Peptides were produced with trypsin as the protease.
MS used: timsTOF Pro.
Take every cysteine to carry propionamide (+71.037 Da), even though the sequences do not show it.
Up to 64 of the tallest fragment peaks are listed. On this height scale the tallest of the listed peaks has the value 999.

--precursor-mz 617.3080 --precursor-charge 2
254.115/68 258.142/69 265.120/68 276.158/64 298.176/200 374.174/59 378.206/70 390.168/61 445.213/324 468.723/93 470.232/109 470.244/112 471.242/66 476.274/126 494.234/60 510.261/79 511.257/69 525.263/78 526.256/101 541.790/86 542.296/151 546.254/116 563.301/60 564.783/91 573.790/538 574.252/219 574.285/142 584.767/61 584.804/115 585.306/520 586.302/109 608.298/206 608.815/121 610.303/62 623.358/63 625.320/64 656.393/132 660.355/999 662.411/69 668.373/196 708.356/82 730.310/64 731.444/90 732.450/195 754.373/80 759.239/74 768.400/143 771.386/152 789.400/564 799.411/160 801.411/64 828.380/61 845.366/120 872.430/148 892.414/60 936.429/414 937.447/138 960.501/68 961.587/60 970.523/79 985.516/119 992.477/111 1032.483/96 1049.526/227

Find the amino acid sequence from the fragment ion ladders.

Precursor neutral mass is 1232.601 Da (m/z 617.3080, charge state 2+).

y ladder as read from the C-terminus, with water plus a proton (19.018) as the base:
y2 276.158: +257.140 = tentatively E + K, or R + T, order unknown
y4 476.274: +200.116 = tentatively L/I + S, or T + V, order unknown
y5 563.301: +87.027 = S
y6 660.355: +97.054 = P
y7 789.400: +129.045 = E
y8 936.429: +147.029 = M(+15.99)
y9 1049.526: +113.097 = L/I
Gap from the last y ion to MH+: 184.08 = tentatively P + S, order unknown

b ladder, starting at 1.007 for a proton, read from the N-terminus:
b ion 298.176: +297.169 = an open gap
b ion 445.213: +147.037 = M(+15.99)
b ion 574.252: +129.039 = E
b ion 845.366: +271.114 = tentatively C(+71.04) + P, or D + R, order unknown
The whole peptide (MH+ - H2O) lies 370.23 above the last b ion, matching an open gap

Joining the ladders at b 845.366 and y 476.274: 87.02 = S
Joining the ladders at b 845.366 and y 276.158: 113.09 = L/I

From these steps alone: {184.08}LM[Oxidation]EPSSL{257.140}. L stands for leucine or isoleucine, which have the same mass.

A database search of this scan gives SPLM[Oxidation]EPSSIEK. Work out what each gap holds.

The gap of 184.08 is SP, calculated 184.085.
The gap of 257.140 is EK, calculated 257.138.
Calculated mass 1232.596 Da; observed 1232.601 Da.

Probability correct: 99%
Peak assignments:
- y2-H2O, 258.142
- y2, 276.158
- b3, 298.176
- internal LM[Oxidation]E, 390.168
- b4, 445.213
- y8++, 468.723
- y4, 476.274
- y9++, 525.263
- y10-CH4SO++, 541.790
- y5, 563.301
- y10-H2O++, 564.783
- y10++, 573.790
- b5, 574.252
- precursor-CH4SO++, 585.306
- precursor-H2O++, 608.298
- y6, 660.355
- y7-H2O, 771.386
- y7, 789.400
- b8, 845.366
- y8, 936.429
- y9-CH4SO, 985.516
- y9-NH3, 1032.483
- y9, 1049.526